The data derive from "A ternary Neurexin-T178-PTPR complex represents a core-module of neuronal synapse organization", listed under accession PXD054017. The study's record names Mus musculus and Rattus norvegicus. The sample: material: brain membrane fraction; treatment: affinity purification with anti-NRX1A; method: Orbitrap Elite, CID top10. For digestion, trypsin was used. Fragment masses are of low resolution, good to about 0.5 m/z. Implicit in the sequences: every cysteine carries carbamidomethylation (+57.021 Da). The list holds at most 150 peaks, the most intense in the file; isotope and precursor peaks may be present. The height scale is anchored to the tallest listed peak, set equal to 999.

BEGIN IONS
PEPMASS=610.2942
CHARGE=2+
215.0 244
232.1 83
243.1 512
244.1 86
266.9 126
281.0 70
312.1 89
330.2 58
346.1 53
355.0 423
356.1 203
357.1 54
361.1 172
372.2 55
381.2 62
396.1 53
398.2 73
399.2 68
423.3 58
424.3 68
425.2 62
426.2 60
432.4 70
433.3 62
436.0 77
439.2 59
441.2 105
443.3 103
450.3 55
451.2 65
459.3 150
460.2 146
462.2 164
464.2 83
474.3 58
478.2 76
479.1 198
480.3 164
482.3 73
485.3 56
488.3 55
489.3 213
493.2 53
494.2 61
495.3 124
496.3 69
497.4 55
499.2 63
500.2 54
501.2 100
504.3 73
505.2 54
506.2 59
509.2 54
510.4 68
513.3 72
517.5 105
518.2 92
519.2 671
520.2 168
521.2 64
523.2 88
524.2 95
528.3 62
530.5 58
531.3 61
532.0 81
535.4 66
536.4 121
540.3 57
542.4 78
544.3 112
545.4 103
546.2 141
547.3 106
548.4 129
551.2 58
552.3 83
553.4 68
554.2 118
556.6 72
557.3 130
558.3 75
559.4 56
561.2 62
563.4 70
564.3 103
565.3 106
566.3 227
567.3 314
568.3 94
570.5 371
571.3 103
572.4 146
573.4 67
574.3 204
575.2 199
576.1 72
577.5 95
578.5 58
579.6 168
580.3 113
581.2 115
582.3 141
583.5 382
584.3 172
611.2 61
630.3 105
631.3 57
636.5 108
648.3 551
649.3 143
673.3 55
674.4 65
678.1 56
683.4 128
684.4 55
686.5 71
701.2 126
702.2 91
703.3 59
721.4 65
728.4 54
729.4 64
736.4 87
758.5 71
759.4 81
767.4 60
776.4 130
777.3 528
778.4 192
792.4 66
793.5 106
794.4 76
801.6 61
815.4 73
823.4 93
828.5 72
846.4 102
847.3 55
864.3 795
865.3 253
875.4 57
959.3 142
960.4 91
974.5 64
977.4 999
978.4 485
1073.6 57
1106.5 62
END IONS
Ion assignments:
- 977.4: y9
- 864.3: y8
- 519.2: y5
- 648.3: y6
- 777.3: y7
- 243.1: b2
- 978.4: y9 13C
- 865.3: y8 13C
- 215.0: a2 or y2-NH3
- 489.3: y9²⁺
- 778.4: y7 13C
- 361.1: y3
- 520.2: y5 13C
- 462.2: y4
- 649.3: y6 13C
- 683.4: b6-H2O
- 701.2: b6
- 554.2: b5-H2O
- 630.3: y6-H2O
- 443.3: b4
- 846.4: y8-H2O
- 501.2: y5-H2O
- 232.1: y2
- 1106.5: y10
- 684.4: b6-H2O 13C
Assignment: IELSEEGTEGR (confidence 0.99)
PTMs: none; Formula: C49H82N14O22; Intensity explained: 37%; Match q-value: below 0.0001; Protein match: Motile sperm domain-containing protein 3 (Mospd3, Q8BGG6); Neutral mass: 1218.574 Da; Residues the ladder does not order: G10-R11